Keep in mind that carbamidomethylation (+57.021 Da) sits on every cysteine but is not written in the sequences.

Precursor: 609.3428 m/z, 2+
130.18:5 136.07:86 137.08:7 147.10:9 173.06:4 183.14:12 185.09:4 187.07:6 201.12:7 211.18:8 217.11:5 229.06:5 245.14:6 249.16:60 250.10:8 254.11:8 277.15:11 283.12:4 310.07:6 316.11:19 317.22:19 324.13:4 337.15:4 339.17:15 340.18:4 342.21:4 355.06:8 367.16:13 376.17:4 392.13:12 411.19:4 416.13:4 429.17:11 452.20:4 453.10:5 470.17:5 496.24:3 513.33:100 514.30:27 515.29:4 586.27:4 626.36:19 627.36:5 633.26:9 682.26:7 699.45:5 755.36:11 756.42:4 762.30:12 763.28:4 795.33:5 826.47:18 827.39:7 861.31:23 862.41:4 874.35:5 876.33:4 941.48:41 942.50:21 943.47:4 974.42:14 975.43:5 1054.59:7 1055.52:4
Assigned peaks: y1 147.10; a2 249.16; b2 277.15; y3 317.22; b3 392.13; y4 416.13; y5-NH3 496.24; y5 513.33; y5 isotope 514.30; y6 626.36; y6 isotope 627.36; y7 755.36; y7 isotope 756.42; y8 826.47; y8 isotope 827.39; y9 941.48; y9 isotope 942.50; y10 1054.59; y10 isotope 1055.52
Candidate: YLDAEIPVGIK, 99%
Molecular formula: C57H92N12O17; Cleavages seen: 9 of 10; Organism: Trichodesmium erythraeum; Measured neutral mass: 1216.671 Da; Residues the ladder does not order: G9-I10

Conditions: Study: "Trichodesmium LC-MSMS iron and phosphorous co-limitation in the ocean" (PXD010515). This one is from Trichodesmium erythraeum IMS101. The sample: strain: IMS101. Proteolysis: trypsin. Acquisition instrument: Orbitrap Fusion. Expect fragment mass errors of up to 0.5 m/z.